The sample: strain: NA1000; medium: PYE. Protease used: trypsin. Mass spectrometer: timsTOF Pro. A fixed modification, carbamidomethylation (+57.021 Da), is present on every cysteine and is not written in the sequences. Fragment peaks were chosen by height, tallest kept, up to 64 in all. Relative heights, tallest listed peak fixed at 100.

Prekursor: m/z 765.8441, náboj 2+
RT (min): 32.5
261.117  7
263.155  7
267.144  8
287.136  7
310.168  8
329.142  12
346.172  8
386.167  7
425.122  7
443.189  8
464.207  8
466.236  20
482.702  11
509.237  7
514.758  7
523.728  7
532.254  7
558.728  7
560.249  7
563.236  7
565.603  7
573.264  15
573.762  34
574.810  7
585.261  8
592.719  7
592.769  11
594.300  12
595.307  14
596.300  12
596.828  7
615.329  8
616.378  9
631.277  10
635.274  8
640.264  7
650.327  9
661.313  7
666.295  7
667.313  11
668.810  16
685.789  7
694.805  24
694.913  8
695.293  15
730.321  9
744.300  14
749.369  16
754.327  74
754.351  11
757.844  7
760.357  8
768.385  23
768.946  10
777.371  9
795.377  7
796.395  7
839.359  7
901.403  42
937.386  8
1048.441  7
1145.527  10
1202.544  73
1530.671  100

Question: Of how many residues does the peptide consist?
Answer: It has 15 residues.

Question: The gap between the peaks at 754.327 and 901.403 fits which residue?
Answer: The gap comes to 147.076. The residue that fits is phenylalanine (F), residue mass 147.068.

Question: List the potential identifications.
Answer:
* AAGEGPFFCGAGAYR, 99%

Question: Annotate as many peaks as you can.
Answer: parent (1530.671); y7 (754.327); y11 (1202.544); y8 (901.403); y13²⁺ (694.805); y4 (466.236); y10²⁺ (573.264); y6 (594.300); b4 (329.142); y10 (1145.527); y14²⁺ (730.321); b8 (777.371); b9 (937.386); b5 (386.167); y13-H2O²⁺ (685.789); y12²⁺ (666.295)